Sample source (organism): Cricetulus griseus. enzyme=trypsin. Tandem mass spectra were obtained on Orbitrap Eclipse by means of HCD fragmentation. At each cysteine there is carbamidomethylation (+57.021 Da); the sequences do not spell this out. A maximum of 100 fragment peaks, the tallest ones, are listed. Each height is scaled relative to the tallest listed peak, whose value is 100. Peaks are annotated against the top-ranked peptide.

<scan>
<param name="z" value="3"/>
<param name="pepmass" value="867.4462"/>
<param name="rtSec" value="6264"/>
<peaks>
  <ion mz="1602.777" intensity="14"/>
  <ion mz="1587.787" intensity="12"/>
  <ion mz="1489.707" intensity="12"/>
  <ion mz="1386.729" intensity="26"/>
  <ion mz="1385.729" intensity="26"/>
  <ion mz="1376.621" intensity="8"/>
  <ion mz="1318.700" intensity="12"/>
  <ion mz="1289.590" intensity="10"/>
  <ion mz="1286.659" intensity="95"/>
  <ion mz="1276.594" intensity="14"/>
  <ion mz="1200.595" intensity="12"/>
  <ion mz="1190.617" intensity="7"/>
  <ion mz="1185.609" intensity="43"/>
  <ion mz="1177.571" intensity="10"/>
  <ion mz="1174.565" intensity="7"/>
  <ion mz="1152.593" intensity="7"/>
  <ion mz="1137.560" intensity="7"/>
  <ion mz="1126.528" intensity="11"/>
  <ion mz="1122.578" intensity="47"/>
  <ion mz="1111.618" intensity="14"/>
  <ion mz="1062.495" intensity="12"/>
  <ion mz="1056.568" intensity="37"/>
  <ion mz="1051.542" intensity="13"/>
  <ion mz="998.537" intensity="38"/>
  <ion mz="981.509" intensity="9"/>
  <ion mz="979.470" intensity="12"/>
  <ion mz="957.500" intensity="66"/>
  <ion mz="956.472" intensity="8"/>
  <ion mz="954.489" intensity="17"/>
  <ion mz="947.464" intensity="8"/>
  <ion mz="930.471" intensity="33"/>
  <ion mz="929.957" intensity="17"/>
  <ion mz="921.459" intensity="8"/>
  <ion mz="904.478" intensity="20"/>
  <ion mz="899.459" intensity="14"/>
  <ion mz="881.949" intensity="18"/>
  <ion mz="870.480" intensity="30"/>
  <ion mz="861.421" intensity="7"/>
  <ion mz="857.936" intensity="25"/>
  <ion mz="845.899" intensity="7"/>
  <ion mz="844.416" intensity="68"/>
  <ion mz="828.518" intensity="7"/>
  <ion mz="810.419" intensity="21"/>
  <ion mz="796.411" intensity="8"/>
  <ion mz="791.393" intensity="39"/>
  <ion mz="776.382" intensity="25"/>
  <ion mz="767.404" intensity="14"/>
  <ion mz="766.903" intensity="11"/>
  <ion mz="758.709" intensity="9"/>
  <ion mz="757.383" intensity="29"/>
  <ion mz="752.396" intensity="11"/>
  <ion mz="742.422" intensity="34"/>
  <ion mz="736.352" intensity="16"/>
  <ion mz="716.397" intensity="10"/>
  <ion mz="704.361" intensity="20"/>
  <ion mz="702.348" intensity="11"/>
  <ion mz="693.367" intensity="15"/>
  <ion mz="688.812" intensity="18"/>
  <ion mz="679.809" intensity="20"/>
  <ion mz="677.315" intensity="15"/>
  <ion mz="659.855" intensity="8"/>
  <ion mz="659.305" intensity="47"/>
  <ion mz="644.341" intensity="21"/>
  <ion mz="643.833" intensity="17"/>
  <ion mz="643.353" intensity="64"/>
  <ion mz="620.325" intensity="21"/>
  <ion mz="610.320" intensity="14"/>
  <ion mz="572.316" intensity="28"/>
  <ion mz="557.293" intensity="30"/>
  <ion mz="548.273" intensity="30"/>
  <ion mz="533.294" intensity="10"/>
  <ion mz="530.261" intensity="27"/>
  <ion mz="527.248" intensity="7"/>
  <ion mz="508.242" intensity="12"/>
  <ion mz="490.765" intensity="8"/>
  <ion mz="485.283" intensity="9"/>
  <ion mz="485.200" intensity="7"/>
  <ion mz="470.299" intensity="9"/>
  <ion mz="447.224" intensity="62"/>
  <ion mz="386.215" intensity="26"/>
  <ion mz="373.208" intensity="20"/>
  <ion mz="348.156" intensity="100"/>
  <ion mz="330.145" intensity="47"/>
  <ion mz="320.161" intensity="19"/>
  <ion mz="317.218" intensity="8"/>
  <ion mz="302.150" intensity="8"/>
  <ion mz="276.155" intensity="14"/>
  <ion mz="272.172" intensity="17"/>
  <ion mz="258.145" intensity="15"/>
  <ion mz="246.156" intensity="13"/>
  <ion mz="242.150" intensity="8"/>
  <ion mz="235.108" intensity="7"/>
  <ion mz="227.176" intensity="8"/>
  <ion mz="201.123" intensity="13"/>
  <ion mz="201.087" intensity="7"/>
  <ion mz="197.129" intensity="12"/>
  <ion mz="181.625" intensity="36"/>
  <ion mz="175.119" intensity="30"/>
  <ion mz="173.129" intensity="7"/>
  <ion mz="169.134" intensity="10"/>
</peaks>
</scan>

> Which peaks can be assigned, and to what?
175.119,y1
258.145,a3
272.172,y2
386.215,y3
485.283,y4
490.765,y9-H2O²⁺
572.316,y5
643.353,y6
679.809,b13-H2O²⁺
688.812,b13²⁺
736.352,b14-H2O²⁺
742.422,y7
870.480,y8
929.957,b17²⁺
981.509,y9-NH3
998.537,y9
1111.618,y10
1174.565,b11
1289.590,b12
1376.621,b13
1489.707,b14
1602.777,b15

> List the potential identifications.
DGLTQSDKDTLDSLLQQVASVNPR, probability 0.99
Another precursor seems to contribute: KILDPNSGEPAPVLSSPPPTDLSTFLSFPSPEK, 4+, precursor 866.95. Ions: y2 276.155, y3 373.208, b4 470.299, y5 557.293, y6 704.361, y7 791.393, y8 904.478, b9 954.489, b10 1051.542, b11 1122.578, y10 1152.593, b13 1318.700